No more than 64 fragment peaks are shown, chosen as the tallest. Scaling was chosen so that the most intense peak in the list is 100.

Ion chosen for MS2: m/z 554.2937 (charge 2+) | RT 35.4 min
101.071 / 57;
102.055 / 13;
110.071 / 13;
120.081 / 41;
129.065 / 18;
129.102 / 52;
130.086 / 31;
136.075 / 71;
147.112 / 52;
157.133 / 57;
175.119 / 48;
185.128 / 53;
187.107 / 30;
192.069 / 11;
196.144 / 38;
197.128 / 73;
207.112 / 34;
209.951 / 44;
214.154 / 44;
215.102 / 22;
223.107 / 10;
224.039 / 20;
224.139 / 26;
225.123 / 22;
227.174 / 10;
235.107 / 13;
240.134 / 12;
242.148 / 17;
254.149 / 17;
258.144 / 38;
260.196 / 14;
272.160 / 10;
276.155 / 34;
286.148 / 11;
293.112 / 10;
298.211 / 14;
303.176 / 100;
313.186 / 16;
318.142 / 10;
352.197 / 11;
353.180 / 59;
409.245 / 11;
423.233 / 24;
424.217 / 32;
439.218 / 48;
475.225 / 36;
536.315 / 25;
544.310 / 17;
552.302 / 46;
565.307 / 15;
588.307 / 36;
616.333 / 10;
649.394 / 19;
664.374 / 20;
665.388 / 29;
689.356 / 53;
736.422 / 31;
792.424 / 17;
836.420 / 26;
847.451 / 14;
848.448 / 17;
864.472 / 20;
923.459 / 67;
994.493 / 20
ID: LASFTLGDQR
Confidence: very strong, 99%
Molecular formula: C48H78N14O16 | Theoretical neutral mass: 1106.5720 Da | Share of listed intensity explained: 33% | Bonds covered: 8 of 9 | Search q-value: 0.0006
Fragment annotation:
m/z 303.176: y2
m/z 923.459: y8
m/z 101.071: Imm-Q
m/z 157.133: a2
m/z 689.356: y6
m/z 185.128: b2
m/z 175.119: y1
m/z 120.081: Imm-F
m/z 475.225: y4
m/z 588.307: y5
m/z 836.420: y7
m/z 994.493: y9
m/z 254.149: b3-H2O
m/z 286.148: y2-NH3
m/z 272.160: b3

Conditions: The proteins were cleaved with trypsin. Acquisition instrument: Q Exactive HF.